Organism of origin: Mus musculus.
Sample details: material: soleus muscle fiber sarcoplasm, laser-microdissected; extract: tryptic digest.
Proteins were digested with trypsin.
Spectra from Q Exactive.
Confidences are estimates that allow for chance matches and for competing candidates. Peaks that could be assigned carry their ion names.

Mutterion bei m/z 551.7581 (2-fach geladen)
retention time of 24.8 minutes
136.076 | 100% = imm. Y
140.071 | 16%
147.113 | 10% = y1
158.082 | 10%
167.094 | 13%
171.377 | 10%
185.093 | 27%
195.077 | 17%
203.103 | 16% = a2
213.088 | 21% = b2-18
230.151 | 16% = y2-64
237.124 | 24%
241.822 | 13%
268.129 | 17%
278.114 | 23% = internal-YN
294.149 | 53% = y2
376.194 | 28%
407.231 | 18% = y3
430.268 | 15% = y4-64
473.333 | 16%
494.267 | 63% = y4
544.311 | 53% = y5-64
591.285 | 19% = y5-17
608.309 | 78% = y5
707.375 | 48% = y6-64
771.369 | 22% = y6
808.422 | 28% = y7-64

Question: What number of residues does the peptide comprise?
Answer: 9 residues long.

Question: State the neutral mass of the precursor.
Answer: 1101.502 Da, where the mass equals 2 times (m/z − 1.00728).

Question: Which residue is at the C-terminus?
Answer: Lysine, symbol K.

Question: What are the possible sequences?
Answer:
- ETTYNSIM(+15.99)K - 99%

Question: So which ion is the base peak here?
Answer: m/z 136.076 = imm. Y; the immonium ion of tyrosine.

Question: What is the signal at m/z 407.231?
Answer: The signal at m/z 407.231 corresponds to y3, namely the last 3 residues (IMK), charge 1+.

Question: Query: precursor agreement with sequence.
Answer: The mass error is +0.4 ppm, as the calculated m/z is 551.7579.